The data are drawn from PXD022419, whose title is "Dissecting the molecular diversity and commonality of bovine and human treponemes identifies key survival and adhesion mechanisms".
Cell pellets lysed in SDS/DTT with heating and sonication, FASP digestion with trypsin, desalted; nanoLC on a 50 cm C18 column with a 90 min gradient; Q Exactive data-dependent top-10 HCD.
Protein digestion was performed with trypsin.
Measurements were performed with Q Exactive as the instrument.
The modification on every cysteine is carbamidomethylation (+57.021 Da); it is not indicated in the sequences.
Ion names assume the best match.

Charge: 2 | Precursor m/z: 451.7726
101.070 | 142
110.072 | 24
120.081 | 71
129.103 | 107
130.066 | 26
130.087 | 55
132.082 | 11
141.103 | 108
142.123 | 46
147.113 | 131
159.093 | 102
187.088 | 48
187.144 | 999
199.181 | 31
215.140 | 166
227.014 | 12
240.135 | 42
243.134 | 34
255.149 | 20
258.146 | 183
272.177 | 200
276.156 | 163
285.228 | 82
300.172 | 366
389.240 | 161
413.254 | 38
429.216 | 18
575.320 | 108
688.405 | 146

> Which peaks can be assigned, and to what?
147.11	y1
276.16	y2
389.24	y3
575.32	y4
688.41	y5
215.14	b2
129.10	y1-H2O
130.09	y1-NH3
258.15	y2-H2O
187.14	a2
243.13	internal IE
272.18	internal LW-CO
300.17	internal LW
413.25	internal LLW
429.22	internal WIE
159.09	imm. W

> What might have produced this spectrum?
TLLWIEK
Probability: 99%

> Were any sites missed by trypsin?
Missed cleavages: none.

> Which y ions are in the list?
y1, y2, y3, y4 and y5.

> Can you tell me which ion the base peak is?
m/z 187.144 is labelled a2, which refers to the first 2 residues (TL), charge 1+, minus CO.